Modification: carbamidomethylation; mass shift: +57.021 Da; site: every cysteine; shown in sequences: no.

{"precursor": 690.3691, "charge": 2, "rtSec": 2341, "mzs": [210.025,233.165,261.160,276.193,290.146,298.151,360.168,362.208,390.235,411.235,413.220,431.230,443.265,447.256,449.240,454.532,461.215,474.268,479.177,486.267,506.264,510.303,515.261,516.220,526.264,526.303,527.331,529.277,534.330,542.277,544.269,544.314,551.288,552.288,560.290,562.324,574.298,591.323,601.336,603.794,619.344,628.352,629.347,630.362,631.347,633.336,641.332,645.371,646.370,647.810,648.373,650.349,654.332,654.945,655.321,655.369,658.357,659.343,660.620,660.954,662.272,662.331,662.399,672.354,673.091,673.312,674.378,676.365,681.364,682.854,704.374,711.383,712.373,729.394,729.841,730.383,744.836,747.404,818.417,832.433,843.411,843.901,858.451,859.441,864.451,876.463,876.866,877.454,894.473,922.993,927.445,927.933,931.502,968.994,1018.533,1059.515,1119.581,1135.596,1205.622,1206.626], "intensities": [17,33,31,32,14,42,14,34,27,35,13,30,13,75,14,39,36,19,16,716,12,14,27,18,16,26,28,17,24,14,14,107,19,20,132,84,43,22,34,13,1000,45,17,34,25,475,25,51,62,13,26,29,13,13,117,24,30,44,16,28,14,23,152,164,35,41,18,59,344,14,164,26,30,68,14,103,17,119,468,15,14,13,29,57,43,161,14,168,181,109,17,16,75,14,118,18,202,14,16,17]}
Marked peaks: 290.15 is y2 +DR, 486.27 is y4 +PV, 633.34 is y5 +F, 704.37 is y6 +A, 818.42 is y7 +N, 931.50 is y8 +L, 1018.53 is y9 +S, 1119.58 is y10 +T, 560.29 is y10++, 261.16 is b2 +FL, 362.21 is b3 +T, 449.24 is b4 +S, 562.32 is b5 +L, 676.37 is b6 +N, 747.40 is b7 +A, 894.47 is b8 +F, 1205.62 is b11 +PVD, 551.29 is y10-H2O++, 431.23 is b4-H2O, 544.31 is b5-H2O, 658.36 is b6-H2O, 659.34 is b6-NH3, 729.39 is b7-H2O, 730.38 is b7-NH3, 876.46 is b8-H2O, 877.45 is b8-NH3, 233.17 is a2, 534.33 is a5, 648.37 is a6, 681.36 is prec-H2O++, 1206.63 is b11 iso1
Candidate: FLTSLNAFPVDR (confidence 99%)
PTMs: none | Intensity explained: 57% | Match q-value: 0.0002 | Measured neutral mass: 1378.724 Da | Residues whose order the peaks leave open: F1-L2, P9-V10

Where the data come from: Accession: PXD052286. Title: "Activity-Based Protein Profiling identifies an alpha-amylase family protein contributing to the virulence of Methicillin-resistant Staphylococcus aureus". Sample source (organism): Staphylococcus aureus. The sample: strain: USA300 JE2; material: cells; medium: tryptic soy agar with 100 mM MgCl2; time: 24 h growth; extract: streptavidin enrichment of probe-labelled proteins. Digestion: trypsin. Instrument: LTQ Orbitrap; fragmentation: CID.